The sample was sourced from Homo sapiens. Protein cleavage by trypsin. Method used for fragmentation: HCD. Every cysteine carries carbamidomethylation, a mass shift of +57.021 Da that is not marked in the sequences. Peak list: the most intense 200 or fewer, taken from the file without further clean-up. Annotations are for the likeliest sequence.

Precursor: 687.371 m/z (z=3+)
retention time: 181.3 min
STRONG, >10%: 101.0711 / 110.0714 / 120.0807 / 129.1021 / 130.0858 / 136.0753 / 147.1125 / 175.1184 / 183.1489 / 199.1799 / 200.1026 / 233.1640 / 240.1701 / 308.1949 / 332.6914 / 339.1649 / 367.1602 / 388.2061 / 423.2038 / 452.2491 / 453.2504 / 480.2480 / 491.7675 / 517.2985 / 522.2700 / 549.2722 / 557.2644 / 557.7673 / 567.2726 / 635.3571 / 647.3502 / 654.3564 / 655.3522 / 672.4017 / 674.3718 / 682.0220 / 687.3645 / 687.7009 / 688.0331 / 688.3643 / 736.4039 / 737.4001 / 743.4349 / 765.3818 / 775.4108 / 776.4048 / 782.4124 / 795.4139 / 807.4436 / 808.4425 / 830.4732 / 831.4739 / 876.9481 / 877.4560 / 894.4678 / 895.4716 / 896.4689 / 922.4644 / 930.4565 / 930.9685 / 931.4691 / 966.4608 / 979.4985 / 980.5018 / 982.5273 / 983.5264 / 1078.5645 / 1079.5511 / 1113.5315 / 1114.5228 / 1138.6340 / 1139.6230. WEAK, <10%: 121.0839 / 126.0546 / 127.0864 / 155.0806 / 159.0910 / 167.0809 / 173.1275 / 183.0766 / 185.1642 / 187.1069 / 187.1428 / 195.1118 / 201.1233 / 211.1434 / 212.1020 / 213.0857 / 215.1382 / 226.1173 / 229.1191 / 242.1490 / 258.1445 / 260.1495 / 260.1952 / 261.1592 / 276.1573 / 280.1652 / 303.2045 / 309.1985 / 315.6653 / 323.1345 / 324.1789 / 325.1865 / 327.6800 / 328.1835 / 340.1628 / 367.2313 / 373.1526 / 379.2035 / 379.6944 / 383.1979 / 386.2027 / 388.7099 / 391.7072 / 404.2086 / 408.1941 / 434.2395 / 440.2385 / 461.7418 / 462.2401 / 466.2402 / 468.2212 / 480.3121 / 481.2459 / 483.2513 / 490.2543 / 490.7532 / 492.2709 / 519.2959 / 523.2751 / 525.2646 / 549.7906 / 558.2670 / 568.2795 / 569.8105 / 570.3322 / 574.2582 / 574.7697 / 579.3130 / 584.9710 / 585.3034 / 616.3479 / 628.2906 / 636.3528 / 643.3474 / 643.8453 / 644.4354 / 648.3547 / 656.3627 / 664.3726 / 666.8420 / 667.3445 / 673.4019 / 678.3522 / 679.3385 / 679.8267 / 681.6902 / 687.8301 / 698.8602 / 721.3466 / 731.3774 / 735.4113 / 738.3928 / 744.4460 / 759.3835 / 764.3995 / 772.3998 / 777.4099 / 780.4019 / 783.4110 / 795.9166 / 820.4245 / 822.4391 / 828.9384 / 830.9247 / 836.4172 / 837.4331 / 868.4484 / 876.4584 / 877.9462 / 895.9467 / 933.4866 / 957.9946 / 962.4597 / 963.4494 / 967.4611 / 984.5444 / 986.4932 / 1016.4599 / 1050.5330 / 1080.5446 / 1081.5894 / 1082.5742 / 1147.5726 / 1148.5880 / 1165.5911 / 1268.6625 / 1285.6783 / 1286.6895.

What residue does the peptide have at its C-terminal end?
Lysine (K).

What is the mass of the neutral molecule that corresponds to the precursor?
Subtract 1.00728 from the m/z and multiply the result by 3: 2059.091 Da.

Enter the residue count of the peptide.
Its length is 18 residues.

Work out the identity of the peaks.
y1 +K 147.1125 | y2 +E 276.1573 | y3 +Q 404.2086 | y4 +L 517.2985 | y5 +H 654.3564 | y5 2+ 327.6800 | y6 +Q 782.4124 | y6 2+ 391.7072 | y8 +SL 982.5273 | y8 2+ 491.7675 | y9 +V 1081.5894 | y10 +G 1138.6340 | y10 2+ 569.8105 | y11 +F 1285.6783 | y11 2+ 643.3474 | y15 2+ 876.9481 | y15 3+ 584.9710 | y16 2+ +L 933.4866 | b2 +PP 195.1118 | b3 +L 308.1949 | b5 +PN 519.2959 | b6 +Q 647.3502 | b7 +Q 775.4108 | b8 +F 922.4644 | b9 +G 979.4985 | b10 +V 1078.5645 | b11 +S 1165.5911 | b14 2+ +LQH 772.3998 | b15 2+ +L 828.9384 | y1-H2O 129.1021 | y1-NH3 130.0858 | y2-H2O 258.1445 | y3-H2O 386.2027 | y6-H2O 764.3995 | y6-NH3 765.3818 | y6-NH3 2+ 383.1979 | y8-NH3 2+ 483.2513 | y11-NH3 1268.6625 | y12-NH3 2+ 698.8602 | y15-NH3 2+ 868.4484 | b9-NH3 962.4597 | b11-H2O 1147.5726 | b15-NH3 2+ 820.4245 | p-NH3 3+ 681.6902 | p 3+ 687.3645 | int(LPN) 325.1865 | int(PNQ) 340.1628 | int(SLQH) 466.2402 | int(PNQQ) 468.2212 | int(PLPNQQ) 678.3522 | immonium Q 101.0711 | immonium H 110.0714 | immonium F 120.0807 | immonium F iso1 121.0839 | b3 iso1 309.1985 | y5 2+ iso1 328.1835 | y8 2+ iso1 492.2709 | y15 3+ iso1 585.3034 | y11 2+ iso1 643.8453 | b6 iso1 648.3547 | p 3+ iso1 687.7009 | p 3+ iso2 688.0331 | p 3+ iso3 688.3643 | y6 iso1 783.4110 | b9 iso1 980.5018 | y8 iso1 983.5264 | y11 iso1 1286.6895

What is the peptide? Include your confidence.
  PPLPNQQFGVSLQHLQEK [very high]